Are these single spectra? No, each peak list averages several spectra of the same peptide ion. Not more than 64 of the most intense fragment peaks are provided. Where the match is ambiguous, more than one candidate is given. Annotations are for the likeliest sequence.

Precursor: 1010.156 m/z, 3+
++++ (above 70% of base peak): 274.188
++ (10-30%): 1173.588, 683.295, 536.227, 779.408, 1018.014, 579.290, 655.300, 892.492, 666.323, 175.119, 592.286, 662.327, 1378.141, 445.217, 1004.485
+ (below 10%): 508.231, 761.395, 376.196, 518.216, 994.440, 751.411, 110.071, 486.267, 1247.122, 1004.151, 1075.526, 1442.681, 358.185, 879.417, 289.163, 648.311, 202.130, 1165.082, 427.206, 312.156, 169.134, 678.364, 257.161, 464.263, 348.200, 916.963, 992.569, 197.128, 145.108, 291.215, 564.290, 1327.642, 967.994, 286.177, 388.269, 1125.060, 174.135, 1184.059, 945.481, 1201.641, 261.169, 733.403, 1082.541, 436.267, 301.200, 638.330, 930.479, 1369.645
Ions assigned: [(274.188, "y2"), (1173.588, "y21++"), (683.295, "b5"), (536.227, "b4"), (1018.014, "y18++"), (655.300, "a5"), (175.119, "y1"), (1378.141, "b24++"), (1004.485, "p-NH3+++"), (508.231, "a4"), (376.196, "b3"), (518.216, "b4-H2O"), (994.440, "b8"), (110.071, "H immonium"), (486.267, "y4"), (1247.122, "y22++"), (1004.151, "p-H2O+++"), (1075.526, "y19++"), (358.185, "b3-H2O"), (879.417, "b7"), (289.163, "b2"), (202.130, "b1"), (1165.082, "y21-NH3++"), (312.156, "int PVD"), (169.134, "int PV-CO"), (678.364, "y12++"), (257.161, "y2-NH3"), (348.200, "a3"), (916.963, "y16++"), (197.128, "int PV"), (145.108, "tag ion"), (1125.060, "y20++"), (174.135, "a1"), (1201.641, "y11-NH3"), (261.169, "a2"), (930.479, "y8-NH3")]
Putative peptide: (+144.10)-GSSC(+57.02)FPVDTTGFC(+57.02)LHSAIYAARPDVR
Conf.: very strong, 99%
Calculated mass: 3027.4453 Da

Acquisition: The sample derives from Plasmodium falciparum. Fragmented using HCD.